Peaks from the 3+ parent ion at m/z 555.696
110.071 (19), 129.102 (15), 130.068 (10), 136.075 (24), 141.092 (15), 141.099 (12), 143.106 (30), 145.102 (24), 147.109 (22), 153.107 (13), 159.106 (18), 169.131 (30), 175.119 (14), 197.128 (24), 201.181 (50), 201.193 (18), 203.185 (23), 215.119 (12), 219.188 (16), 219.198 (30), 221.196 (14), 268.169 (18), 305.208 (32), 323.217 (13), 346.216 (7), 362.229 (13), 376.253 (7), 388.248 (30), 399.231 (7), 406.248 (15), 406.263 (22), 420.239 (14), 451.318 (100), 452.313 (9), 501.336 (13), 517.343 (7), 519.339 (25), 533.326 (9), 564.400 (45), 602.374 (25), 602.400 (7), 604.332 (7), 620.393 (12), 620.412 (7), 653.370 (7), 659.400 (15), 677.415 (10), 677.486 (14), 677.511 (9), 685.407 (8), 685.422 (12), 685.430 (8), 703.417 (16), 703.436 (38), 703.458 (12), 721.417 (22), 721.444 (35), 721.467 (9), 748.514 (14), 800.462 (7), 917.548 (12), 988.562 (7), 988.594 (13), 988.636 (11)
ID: [+304.2054]-TLTTPVALIK[+304.2054] (confidence 99%)
Molecular formula: C63[13C]14H137N17[15N]2O20; Calculated monoisotopic mass: 1664.0698 Da; Explained intensity: 32%; Bond coverage: 8 of 9; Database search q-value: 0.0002
Peak identities: 451.32 -> y1, 564.40 -> y2, 703.44 -> b4-H2O, 721.44 -> b4, 519.34 -> b2, 602.37 -> b3-H2O, 406.26 -> b1, 677.49 -> y3, 748.51 -> y4, 988.59 -> b7, 501.34 -> b2-H2O, 620.39 -> b3, 917.55 -> b6

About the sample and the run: Organism(s): Arachis hypogaea. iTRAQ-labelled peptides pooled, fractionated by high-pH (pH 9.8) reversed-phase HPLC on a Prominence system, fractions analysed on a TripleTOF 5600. Sample details: run type: fraction series; material: shell; extract: high-pH reversed-phase peptide fraction; itraq channels: mixed treatment conditions. Digestion protease: trypsin. Instrument: TripleTOF 5600.